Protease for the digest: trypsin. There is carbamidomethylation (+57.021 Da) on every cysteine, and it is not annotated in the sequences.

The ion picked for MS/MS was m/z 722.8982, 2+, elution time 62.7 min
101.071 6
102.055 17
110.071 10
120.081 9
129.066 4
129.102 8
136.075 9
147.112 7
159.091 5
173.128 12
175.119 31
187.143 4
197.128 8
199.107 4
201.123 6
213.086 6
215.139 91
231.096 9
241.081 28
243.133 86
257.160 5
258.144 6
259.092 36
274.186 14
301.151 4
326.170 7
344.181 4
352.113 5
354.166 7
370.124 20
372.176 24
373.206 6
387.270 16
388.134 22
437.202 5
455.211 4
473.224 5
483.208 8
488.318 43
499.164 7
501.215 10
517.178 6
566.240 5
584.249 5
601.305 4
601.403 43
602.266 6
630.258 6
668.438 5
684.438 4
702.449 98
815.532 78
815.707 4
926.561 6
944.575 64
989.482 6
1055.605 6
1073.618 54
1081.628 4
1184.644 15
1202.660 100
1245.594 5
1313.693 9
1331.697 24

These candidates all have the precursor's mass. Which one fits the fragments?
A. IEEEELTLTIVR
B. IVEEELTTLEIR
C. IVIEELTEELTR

A: IEEEELTLTIVR. Looking at matched b and y ions, we get 15 for A, 2 for B and 2 for C.

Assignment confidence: 99%
Peaks accounted for: 1202.66 -> y10; 702.45 -> y6; 215.14 -> a2; 243.13 -> b2; 815.53 -> y7; 944.58 -> y8; 1073.62 -> y9; 488.32 -> y4; 601.40 -> y5; 259.09 -> internal-EE; 175.12 -> y1; 241.08 -> internal-EE-H2O; 1331.70 -> y11; 372.18 -> b3; 388.13 -> internal-EEE; 370.12 -> internal-EEE-H2O; 102.06 -> immonium E; 387.27 -> y3; 1184.64 -> y10-H2O; 274.19 -> y2; 501.22 -> b4; 1313.69 -> y11-H2O; 231.10 -> internal-EE-CO; 483.21 -> b4-H2O; 354.17 -> b3-H2O; 1055.61 -> y9-H2O; 602.27 -> a5; 517.18 -> internal-EEEE; 630.26 -> b5; 926.56 -> y8-H2O; 473.22 -> a4; 257.16 -> y2-NH3; 344.18 -> a3; 684.44 -> y6-H2O